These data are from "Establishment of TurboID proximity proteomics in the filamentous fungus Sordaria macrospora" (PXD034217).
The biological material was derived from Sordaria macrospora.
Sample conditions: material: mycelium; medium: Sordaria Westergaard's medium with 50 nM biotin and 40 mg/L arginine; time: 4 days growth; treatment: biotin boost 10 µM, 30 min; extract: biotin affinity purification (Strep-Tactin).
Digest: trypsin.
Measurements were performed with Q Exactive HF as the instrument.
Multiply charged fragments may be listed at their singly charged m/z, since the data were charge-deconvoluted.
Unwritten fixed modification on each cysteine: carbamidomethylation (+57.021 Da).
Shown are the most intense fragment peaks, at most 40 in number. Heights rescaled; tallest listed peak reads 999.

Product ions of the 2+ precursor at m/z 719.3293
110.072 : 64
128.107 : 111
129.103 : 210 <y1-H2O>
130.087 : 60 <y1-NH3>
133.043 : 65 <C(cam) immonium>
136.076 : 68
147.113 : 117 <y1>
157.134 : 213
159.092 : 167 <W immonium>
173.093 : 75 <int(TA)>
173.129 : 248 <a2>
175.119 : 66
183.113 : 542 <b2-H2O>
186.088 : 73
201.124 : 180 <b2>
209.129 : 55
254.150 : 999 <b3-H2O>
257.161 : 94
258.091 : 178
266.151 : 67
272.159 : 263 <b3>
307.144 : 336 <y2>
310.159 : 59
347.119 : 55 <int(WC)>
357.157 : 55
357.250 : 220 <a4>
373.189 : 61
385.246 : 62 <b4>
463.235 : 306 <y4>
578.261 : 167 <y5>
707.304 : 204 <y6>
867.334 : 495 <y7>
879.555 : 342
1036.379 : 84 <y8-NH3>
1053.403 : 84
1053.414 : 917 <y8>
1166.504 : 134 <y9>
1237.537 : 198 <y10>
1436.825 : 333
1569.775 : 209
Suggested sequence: VTAIWCEDGVCK
Confidence: confident
Elemental formula: C61H96N16O20S2; Precursor mass error: +0.9 ppm; Cleavages seen: 9 of 11; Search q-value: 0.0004; Precursor neutral mass: 1436.644 Da